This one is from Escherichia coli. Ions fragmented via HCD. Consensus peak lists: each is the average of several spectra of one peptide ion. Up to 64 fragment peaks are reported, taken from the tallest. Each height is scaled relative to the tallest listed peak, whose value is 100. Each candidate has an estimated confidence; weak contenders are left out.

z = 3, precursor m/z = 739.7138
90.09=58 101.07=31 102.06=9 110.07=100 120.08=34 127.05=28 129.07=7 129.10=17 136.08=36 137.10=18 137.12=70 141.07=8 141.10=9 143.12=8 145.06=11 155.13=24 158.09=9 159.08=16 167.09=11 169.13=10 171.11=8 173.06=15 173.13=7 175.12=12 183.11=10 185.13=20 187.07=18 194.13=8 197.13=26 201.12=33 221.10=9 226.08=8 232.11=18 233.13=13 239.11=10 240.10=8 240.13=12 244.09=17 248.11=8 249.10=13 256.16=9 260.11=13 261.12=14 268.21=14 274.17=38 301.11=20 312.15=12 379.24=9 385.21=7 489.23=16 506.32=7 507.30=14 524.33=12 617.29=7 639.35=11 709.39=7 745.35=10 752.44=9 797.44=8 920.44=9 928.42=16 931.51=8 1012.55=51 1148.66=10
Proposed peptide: GDIDANAFQHK(+8)PYLDQQLK(+8) (prob. 90%)
Calculated mass: 2216.1197 Da
Intensity explained: 46%
Taxon: Escherichia coli
Order not shown by the fragments: G1-D2, I3-H10, P12-Y13
Interpreted peaks: imm(Q) (101.07), imm(H) (110.07), imm(F) (120.08), imm(Y) (136.08), y1-H2O (137.12), a2 (145.06), y1 (155.13), b2 (173.06), y2 (268.21), DAN internal (301.11), y3-NH3 (379.24), PYLD internal (489.23), y4-H2O (506.32), y4-NH3 (507.30), y4 (524.33), PYLDQ internal (617.29), y5 (639.35), PYLDQQ internal (745.35), y6 (752.44), y8 (1012.55), y9 (1148.66)